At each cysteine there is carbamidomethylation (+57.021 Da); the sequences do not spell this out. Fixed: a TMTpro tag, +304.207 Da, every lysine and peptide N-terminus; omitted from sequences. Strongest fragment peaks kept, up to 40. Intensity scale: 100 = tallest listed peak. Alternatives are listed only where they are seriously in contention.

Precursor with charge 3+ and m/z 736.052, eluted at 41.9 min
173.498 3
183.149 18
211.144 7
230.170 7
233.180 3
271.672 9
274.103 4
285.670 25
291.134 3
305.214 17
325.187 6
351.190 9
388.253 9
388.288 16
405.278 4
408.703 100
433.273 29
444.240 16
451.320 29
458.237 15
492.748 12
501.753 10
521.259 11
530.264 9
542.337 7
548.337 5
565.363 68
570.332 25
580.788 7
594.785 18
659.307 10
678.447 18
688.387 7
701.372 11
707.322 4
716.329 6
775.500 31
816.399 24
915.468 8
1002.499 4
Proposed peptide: QHMDVSGEENPLNK
Match probability: 99%
Modifications: only the fixed ones; Calculated monoisotopic mass: 2205.1345 Da; Intensity explained: 89%; Bonds covered: 13 of 13; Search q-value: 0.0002; Taxon: Rattus norvegicus; Precursor neutral mass: 2205.134 Da; Residues the ladder does not order: none
Ions assigned: 451.320 = y(1) +K, 565.363 = y(2) +N, 678.447 = y(3) +L, 775.500 = y(4) +P, 388.253 = y(4)^2, 433.273 = b(1) +Q, 570.332 = b(2) +H, 285.670 = b(2)^2, 701.372 = b(3) +M, 351.190 = b(3)^2, 816.399 = b(4) +D, 408.703 = b(4)^2, 915.468 = b(5) +V, 458.237 = b(5)^2, 1002.499 = b(6) +S, 501.753 = b(6)^2, 530.264 = b(7)^2 +G, 594.785 = b(8)^2 +E, 659.307 = b(9)^2 +E, 716.329 = b(10)^2 +N, 548.337 = y(2)-NH3, 492.748 = b(6)-H2O^2, 521.259 = b(7)-H2O^2, 707.322 = b(10)-H2O^2, 405.278 = a(1), 542.337 = a(2), 183.149 = internal PL-CO, 211.144 = internal PL, 274.103 = internal SGE, 325.187 = internal NPL, 305.214 = tag ion

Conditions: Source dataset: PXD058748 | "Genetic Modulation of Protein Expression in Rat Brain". Origin (species): Rattus norvegicus. Sample details: material: whole brain. The protease here was trypsin. MS/MS on Orbitrap Fusion, fragmentation by HCD.